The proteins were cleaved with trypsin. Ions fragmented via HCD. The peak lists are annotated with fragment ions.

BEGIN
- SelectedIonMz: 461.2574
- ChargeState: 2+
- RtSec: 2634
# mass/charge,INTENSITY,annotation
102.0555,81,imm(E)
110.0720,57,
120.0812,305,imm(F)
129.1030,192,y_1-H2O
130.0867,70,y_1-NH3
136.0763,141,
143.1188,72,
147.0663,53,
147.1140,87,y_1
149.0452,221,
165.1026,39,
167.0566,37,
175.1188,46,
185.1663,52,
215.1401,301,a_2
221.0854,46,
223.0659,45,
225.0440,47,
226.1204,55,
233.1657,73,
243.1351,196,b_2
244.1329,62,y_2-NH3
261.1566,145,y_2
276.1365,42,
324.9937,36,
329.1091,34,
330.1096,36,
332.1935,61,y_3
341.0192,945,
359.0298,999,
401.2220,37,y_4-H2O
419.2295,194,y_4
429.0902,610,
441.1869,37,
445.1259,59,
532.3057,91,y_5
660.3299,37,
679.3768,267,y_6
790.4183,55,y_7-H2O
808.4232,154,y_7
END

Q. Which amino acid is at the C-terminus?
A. K, that is, lysine.

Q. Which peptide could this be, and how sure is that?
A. IEFLSANK 99%

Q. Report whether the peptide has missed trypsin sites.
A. No missed cleavages.

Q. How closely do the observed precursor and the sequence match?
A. Computed m/z 461.2556, giving +3.8 ppm error.

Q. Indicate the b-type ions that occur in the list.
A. b2.